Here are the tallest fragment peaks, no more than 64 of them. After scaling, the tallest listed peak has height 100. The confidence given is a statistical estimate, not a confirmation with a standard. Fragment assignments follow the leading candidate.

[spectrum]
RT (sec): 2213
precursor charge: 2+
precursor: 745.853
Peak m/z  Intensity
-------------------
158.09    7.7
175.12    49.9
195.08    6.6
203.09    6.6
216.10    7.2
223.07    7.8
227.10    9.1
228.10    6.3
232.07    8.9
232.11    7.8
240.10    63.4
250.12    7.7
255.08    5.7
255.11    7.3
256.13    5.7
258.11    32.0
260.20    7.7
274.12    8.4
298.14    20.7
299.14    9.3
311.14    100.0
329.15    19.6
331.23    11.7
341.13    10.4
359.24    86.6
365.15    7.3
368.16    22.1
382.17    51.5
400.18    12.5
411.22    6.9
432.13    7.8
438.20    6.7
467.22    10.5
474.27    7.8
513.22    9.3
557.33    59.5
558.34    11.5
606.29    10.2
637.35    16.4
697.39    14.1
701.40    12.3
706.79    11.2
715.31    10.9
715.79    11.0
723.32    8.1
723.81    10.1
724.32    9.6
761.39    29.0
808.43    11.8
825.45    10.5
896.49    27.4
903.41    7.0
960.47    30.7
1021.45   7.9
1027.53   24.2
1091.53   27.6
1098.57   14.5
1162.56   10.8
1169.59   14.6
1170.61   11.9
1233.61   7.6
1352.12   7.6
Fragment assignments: 260.20: y2 | 331.23: y3 | 557.33: y5 | 761.39: y7 | 960.47: y9 | 1091.53: y10 | 1162.56: y11 | 1233.61: y12 | 258.11: b2 | 329.15: b3 | 400.18: b4 | 697.39: y7-CH4SO | 825.45: y8-CH4SO | 896.49: y9-CH4SO | 1027.53: y10-CH4SO | 240.10: b2-H2O | 311.14: b3-H2O | 382.17: b4-H2O | 513.22: b5-H2O | 203.09: internal-AM | 227.10: internal-PE | 274.12: internal-AAM | 298.14: internal-PEA
Shortlist:
1) EQAAMAQGM(ox)PEALK: 0.99
Modified residues: oxidation on M9
Formula: C61H103N17O22S2
Explained intensity: 55%
Bond coverage: 8 of 13
Order taken from the database: E1-Q2, A6-Q7, G8-M9, P10-E11, L13-K14

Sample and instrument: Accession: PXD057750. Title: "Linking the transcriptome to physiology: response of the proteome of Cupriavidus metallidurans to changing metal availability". Sample: Cupriavidus metallidurans CH34. Experimental condition: medium: Tris-buffered mineral salt medium with sodium gluconate. Digestion was done with trypsin. Spectra were acquired by HCD fragmentation; the instrument was Orbitrap Exploris 480.